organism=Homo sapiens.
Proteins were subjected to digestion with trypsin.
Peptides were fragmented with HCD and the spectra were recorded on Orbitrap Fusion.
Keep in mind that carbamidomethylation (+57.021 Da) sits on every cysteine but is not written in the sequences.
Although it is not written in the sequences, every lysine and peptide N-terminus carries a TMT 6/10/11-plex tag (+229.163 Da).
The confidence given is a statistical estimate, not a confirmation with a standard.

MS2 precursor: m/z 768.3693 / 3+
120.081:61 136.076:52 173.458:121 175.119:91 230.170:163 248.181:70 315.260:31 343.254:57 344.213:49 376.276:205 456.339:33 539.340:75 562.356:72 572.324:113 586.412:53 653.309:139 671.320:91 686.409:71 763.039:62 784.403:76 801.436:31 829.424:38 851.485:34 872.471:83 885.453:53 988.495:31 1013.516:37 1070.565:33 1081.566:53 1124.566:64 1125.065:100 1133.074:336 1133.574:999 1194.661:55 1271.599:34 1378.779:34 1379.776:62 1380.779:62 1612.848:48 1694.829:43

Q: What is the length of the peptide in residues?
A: The peptide is 15 residues long.

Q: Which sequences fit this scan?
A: NPDDITQEECGEFYK (firm)

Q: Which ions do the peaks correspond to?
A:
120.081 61 F immonium
136.076 52 Y immonium
173.458 121 unknown
175.119 91 unknown
230.170 163 tag ion
248.181 70 unknown
315.260 31 unknown
343.254 57 unknown
344.213 49 b1
376.276 205 y1
456.339 33 unknown
539.340 75 y2
562.356 72 unknown
572.324 113 unknown
586.412 53 unknown
653.309 139 b4-H2O
671.320 91 b4
686.409 71 y3
763.039 62 unknown
784.403 76 b5
801.436 31 unknown
829.424 38 unknown
851.485 34 unknown
872.471 83 y5
885.453 53 b6
988.495 31 unknown
1013.516 37 b7
1070.565 33 unknown
1081.566 53 unknown
1124.566 64 unknown
1125.065 100 unknown
1133.074 336 unknown
1133.574 999 unknown
1194.661 55 unknown
1271.599 34 b9
1378.779 34 unknown
1379.776 62 unknown
1380.779 62 unknown
1612.848 48 unknown
1694.829 43 unknown

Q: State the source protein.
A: Putative heat shock protein HSP 90-beta 4 (HSP90AB4P, Q58FF6), residues 265 to 279.

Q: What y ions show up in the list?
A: y1, y2, y3 and y5.

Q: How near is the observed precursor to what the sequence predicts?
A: We calculate m/z 768.3683, so the error is +1.4 ppm.

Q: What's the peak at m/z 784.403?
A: At m/z 784.403: b5, corresponding to the first 5 residues (NPDDI), charge 1+.